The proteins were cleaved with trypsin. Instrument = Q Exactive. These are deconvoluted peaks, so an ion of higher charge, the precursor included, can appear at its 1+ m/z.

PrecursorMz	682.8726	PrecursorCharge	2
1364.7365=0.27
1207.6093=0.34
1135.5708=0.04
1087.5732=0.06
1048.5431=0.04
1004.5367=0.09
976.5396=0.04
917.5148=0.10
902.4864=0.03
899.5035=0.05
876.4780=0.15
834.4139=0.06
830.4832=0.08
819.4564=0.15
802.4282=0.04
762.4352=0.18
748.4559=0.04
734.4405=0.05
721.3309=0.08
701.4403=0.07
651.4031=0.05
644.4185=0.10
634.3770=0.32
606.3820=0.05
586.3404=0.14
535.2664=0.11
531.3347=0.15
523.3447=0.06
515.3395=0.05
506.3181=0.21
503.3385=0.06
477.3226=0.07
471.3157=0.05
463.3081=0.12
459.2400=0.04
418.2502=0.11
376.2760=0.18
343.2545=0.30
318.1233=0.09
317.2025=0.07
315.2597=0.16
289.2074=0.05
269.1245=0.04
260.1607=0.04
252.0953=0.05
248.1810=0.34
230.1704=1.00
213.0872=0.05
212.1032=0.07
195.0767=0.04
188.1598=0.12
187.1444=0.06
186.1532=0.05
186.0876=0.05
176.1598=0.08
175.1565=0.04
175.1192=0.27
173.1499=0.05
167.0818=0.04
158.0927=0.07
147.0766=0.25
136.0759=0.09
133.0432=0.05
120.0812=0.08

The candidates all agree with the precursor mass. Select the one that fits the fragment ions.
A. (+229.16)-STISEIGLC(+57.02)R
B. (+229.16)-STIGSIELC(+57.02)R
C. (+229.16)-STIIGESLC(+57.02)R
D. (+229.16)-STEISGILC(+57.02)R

C, sequence (+229.16)-STIIGESLC(+57.02)R. Matches among the b and y ions: 7 for A, 7 for B, 12 for C and 5 for D.

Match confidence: 0.99
Assignments:
- 230.17: cleaved tag
- 1364.74: precursor
- 175.12: y1
- 531.33: b3
- 418.25: b2
- 535.27: y4
- 644.42: b4
- 917.51: b7
- 318.12: y2-NH3
- 830.48: b6
- 721.33: y6
- 317.20: b1
- 701.44: b5
- 158.09: y1-NH3
- 503.34: a3
- 834.41: y7
- 289.21: a1
- 899.50: b7-H2O
- 133.04: imm(C(cam))
- 1048.54: y9